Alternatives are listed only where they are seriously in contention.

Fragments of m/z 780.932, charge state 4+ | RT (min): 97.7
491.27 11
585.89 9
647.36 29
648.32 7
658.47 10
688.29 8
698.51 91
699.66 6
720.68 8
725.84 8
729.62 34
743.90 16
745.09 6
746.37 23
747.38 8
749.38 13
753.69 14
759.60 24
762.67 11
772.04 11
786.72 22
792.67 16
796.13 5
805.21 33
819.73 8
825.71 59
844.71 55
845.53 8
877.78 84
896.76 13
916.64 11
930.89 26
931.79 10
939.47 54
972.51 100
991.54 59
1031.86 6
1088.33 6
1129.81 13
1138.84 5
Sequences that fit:
#1 KEKLIAPVAEEEATVPNNKITVVGVGQVGM: highly likely, 90%
Modifications: none
Formula: C137H234N36O44S
Theoretical neutral mass: 3119.6900 Da
Explained intensity: 67%
Backbone bonds with an ion: 11 of 29
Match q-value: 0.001
Protein match: L-lactate dehydrogenase B chain (LDHB, P07195)
Observed mass: 3119.699 Da
Cleavage: one end was not made by the enzyme
Matched peaks:
491.27 11 y5
585.89 9 ?
647.36 29 y7
648.32 7 y7 isotope
658.47 10 ?
688.29 8 b19+++
698.51 91 ?
699.66 6 ?
720.68 8 ?
725.84 8 b20+++
729.62 34 ?
743.90 16 ?
745.09 6 ?
746.37 23 y8
747.38 8 y8 isotope
749.38 13 ?
753.69 14 ?
759.60 24 b21+++
762.67 11 ?
772.04 11 ?
786.72 22 ?
792.67 16 b22+++
796.13 5 b15-H2O++
805.21 33 b15++
819.73 8 ?
825.71 59 b23+++
844.71 55 b24+++ or b16-H2O++
845.53 8 ?
877.78 84 b25+++
896.76 13 b26+++
916.64 11 ?
930.89 26 ?
931.79 10 ?
939.47 54 b27+++
972.51 100 b28+++
991.54 59 b29+++
1031.86 6 b19++
1088.33 6 b20++
1129.81 13 b21-H2O++
1138.84 5 b21++

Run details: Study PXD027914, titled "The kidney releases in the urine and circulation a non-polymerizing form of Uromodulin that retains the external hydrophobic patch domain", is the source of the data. Source organism: Homo sapiens. Sample details: method: Orbitrap Fusion Lumos, chymotrypsin digest, CID. Protease for the digest: chymotrypsin. The method of fragmentation was CID. Fragment masses are of low resolution, good to about 0.5 m/z.